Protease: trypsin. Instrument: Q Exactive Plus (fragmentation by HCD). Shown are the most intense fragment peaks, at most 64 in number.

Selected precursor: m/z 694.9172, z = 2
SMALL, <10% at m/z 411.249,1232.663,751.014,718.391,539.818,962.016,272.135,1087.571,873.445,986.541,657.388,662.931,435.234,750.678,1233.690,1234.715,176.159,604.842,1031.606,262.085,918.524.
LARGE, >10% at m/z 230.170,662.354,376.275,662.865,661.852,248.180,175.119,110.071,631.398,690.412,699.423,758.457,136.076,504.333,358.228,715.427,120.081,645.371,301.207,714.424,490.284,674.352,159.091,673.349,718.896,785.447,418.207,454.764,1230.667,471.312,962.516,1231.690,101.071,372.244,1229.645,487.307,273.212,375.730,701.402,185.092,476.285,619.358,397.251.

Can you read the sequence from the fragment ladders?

The precursor ion (m/z 694.9172, charge 2+) has a neutral mass of 1387.820 Da.

The y series is read from the C-terminus and starts from water plus a proton (19.018):
y1 376.275: +357.257 = K(+229.16)
y2 504.333: +128.058 = Q
y3 690.412: +186.079 = W
y5 918.524: +228.112 = possibly D + L/I, or E + V, or M + P (order not shown)
y6 1031.606: +113.082 = L/I
What remains between the final y ion and the whole peptide (MH+)? 357.22 = Q with the terminal +229.16

We read the b series from the N-terminus, starting from a proton (1.007):
b1 358.228: +357.221 = Q with the terminal +229.16
b2 471.312: +113.084 = L/I
b4 699.423: +228.111 = possibly D + L/I, or E + V, or M + P (order not shown)
Delta mass, final b ion to full peptide (MH+ minus water): 671.39 = an unread stretch

The steps fix [TMT6plex]-QL<228.111>WQK[TMT6plex], where a mass stands for residues that they leave open. Read L as L or I.

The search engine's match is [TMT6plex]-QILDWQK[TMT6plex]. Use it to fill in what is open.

- LD: calculated 228.111, observed 228.111
Peptide mass: 1387.823 Da (calculated).

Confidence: very high, 99%
Explained peaks:
y1 376.275
y2 504.333
y3 690.412
y5 918.524
y6 1031.606
b1 358.228
b2 471.312
b4 699.423
y2-NH3 487.307
immonium Q 101.071
immonium W 159.091
tag ion 230.170